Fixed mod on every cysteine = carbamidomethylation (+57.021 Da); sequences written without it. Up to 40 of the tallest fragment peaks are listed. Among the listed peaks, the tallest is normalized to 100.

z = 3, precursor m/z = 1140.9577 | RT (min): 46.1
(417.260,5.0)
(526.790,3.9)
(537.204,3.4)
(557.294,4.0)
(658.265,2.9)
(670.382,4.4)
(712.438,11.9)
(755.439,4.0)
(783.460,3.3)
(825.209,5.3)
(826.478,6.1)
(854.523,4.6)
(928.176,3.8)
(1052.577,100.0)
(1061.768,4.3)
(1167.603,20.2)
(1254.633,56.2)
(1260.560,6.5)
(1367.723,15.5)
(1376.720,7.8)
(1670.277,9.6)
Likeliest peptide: VALTGDIIALAGLKDTITGETLSDPENPVVLER, probability 0.90
Mods: none
Molecular formula: C150H254N38O52
Monoisotopic mass: 3419.8399 Da
Mass error: +3.3 ppm
Explained intensity: 80%
Measured neutral mass: 3419.851 Da
Residues the ladder does not order: V1-D6, A9-T21, P25-E26, P28-R33
Ions assigned:
y9 1052.577
y11 1254.633
y10 1167.603
y12 1367.723
y6 712.438
y7 826.478
b7 670.382
b6 557.294
y9(2+) 526.790
b8 783.460

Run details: organism=Arabidopsis thaliana. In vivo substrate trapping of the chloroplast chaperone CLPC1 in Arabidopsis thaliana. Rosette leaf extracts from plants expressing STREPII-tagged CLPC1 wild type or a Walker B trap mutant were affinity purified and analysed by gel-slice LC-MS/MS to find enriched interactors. Experimental condition: material: rosette leaf, StrepTactin affinity eluate. The protease used was trypsin. Tandem mass spectra were obtained on Q Exactive.